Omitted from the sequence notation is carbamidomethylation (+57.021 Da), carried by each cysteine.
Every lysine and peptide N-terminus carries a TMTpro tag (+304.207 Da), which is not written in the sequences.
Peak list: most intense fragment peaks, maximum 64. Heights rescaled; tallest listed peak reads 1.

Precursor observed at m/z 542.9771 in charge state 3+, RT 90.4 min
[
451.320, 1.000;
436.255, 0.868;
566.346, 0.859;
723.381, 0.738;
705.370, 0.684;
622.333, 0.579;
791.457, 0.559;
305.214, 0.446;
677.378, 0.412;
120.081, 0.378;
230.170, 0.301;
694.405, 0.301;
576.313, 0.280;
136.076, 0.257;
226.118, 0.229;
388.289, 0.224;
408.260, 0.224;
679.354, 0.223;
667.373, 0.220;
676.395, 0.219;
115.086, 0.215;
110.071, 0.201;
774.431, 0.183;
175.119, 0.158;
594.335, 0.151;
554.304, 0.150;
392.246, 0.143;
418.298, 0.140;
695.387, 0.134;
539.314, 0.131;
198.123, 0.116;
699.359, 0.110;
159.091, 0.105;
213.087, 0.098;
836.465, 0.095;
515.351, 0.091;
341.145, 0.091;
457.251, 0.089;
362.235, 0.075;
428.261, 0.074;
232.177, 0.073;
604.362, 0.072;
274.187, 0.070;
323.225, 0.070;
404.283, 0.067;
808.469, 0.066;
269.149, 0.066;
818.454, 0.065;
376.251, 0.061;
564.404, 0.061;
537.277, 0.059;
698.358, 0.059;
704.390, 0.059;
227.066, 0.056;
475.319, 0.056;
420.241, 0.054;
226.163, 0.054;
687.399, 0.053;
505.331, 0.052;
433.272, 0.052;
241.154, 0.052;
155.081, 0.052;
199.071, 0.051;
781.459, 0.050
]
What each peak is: 451.320 (y1); 226.163 (y1^2+); 566.346 (y2); 694.405 (y3); 791.457 (y4); 436.255 (b1); 622.333 (b2); 723.381 (b3); 836.465 (b4); 676.395 (y3-H2O); 677.378 (y3-NH3); 774.431 (y4-NH3); 705.370 (b3-H2O); 818.454 (b4-H2O); 408.260 (a1); 594.335 (a2); 695.387 (a3); 808.469 (a4); 198.123 (internal PQ-CO); 226.118 (internal PQ); 341.145 (internal PQD); 159.091 (imm W); 305.214 (cleaved tag)
What it could be: {"MWTLPQDK": 0.99}
PTMs: only the fixed ones
Monoisotopic mass: 1625.9096 Da
Mass error: -0.1 ppm
Explained intensity: 63%
From protein: p21-activated protein kinase-interacting protein 1 (Pak1ip1, Q9DCE5)
Organism: Mus musculus
Precursor neutral mass: 1625.909 Da
Order not shown by the fragments: none

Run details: Sample organism: Mus musculus. Sample details: material: chondrocytes; extract: total protein (unenriched); fraction: 05. The peptides come from proteins digested with trypsin. Recorded on Orbitrap Fusion Lumos.